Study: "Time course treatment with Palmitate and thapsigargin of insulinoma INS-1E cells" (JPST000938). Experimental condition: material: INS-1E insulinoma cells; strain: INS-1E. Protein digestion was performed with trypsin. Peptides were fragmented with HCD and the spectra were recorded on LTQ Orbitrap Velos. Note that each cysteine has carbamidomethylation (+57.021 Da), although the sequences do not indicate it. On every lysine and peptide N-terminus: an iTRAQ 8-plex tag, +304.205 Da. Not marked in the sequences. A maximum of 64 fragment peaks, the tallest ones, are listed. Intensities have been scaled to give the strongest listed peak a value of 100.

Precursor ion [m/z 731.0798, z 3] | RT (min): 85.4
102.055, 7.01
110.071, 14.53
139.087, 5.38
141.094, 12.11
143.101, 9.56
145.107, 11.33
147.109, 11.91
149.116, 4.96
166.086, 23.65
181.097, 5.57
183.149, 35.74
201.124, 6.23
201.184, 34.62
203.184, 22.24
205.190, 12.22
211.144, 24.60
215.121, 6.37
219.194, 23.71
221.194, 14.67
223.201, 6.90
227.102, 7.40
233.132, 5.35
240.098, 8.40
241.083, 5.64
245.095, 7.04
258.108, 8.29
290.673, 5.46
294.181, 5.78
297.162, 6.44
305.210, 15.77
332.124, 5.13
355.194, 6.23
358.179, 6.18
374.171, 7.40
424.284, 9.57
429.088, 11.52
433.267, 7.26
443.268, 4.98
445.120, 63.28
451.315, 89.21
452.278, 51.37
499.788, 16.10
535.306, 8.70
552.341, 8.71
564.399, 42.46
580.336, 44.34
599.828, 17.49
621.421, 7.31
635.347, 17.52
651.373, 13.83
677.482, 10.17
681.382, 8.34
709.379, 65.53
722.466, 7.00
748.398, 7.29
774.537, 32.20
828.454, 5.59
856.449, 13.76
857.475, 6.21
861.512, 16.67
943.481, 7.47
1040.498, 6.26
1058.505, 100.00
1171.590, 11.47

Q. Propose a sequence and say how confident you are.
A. FQEFSDIVM(+15.99)PLIK, 99%

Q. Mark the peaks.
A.
- 102.055: Imm-E
- 183.149: internal PL-CO
- 211.144: internal PL
- 240.098: internal QE-H2O
- 245.095: internal M(+15.99)P
- 258.108: internal QE
- 305.210: cleaved tag
- 358.179: internal M(+15.99)PL
- 424.284: a1+
- 451.315: y1+
- 452.278: b1+
- 552.341: a2+
- 564.399: y2+
- 580.336: b2+
- 677.482: y3+
- 681.382: a3+
- 709.379: b3+
- 774.537: y4+
- 828.454: a4+
- 856.449: b4+
- 943.481: b5+
- 1040.498: b6-H2O+
- 1058.505: b6+
- 1171.590: b7+

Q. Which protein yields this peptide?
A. Ecm29 proteasome adaptor and scaffold (Ecpas, A0A8I6A123, Rattus norvegicus), residues 1690 to 1702.

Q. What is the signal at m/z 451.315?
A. What appears at m/z 451.315 is y1+, namely the last residue (K), charge 1+.